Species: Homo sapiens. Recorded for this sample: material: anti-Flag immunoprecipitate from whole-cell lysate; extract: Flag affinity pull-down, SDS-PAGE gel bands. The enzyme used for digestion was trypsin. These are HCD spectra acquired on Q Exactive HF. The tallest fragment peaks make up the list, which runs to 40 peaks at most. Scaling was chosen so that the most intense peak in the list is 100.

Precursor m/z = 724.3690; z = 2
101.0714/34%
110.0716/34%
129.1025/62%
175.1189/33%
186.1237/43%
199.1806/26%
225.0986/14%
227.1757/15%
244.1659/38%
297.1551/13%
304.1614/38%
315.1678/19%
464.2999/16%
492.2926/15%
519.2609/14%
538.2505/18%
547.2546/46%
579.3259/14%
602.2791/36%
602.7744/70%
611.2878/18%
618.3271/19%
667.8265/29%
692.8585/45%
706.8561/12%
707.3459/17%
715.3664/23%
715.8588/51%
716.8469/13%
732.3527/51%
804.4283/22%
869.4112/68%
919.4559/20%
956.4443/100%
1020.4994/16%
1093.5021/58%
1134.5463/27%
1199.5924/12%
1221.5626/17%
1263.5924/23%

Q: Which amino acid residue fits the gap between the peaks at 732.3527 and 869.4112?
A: The step is 137.0585; histidine (H) has residue mass 137.0589 and matches it.

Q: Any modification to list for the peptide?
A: No reportable modification.

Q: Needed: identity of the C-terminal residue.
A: R, arginine.

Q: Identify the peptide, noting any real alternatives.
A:
1) ILQHSHGIEEER: almost certain

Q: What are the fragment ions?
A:
ion	m/z
imm(Q)	101.0714
imm(H)	110.0716
y1	175.1189
a2	199.1806
int(HS)	225.0986
b2	227.1757
y2	304.1614
a4	464.2999
b4	492.2926
y9-H2O 2+	538.2505
y9 2+	547.2546
b5	579.3259
y10-H2O 2+	602.2791
y10-NH3 2+	602.7744
y10 2+	611.2878
y11 2+	667.8265
p-H2O 2+	715.3664
p-NH3 2+	715.8588
y6	732.3527
y7	869.4112
y8	956.4443
y9	1093.5021
y10	1221.5626

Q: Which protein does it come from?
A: Rho guanine nucleotide exchange factor 2 (ARHGEF2, Q92974), residues 401 to 412.

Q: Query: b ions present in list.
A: b2, b4 and b5.

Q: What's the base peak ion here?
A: mz=956.4443; ion=y8; description=the last 8 residues (SHGIEEER), charge 1+

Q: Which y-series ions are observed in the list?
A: y1, y2, y6, y7, y8, y9, y10 and y11.